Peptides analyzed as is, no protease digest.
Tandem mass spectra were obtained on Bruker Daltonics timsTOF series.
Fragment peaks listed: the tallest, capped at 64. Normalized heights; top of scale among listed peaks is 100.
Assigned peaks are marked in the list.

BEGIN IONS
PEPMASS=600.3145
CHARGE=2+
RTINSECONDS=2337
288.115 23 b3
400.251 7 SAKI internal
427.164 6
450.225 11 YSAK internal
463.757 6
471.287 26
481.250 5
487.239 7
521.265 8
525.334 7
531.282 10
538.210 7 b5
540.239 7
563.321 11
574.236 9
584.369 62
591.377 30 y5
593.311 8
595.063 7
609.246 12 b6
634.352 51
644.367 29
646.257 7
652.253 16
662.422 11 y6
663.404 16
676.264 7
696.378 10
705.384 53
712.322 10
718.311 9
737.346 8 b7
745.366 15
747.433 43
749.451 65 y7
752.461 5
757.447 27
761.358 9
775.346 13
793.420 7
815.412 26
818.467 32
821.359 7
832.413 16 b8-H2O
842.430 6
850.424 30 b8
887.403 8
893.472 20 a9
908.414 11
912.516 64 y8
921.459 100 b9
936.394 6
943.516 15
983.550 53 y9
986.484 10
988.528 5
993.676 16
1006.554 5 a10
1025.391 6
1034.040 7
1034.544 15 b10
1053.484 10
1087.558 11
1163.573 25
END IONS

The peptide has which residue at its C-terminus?
Phenylalanine, i.e. F.

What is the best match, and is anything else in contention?
SEAYSAKIALF
Est. probability: 99%
Apparently also in the isolation window: EEWLLRENI [z=2] - y4 531.28, y5 644.37, y6 757.45, y7 943.52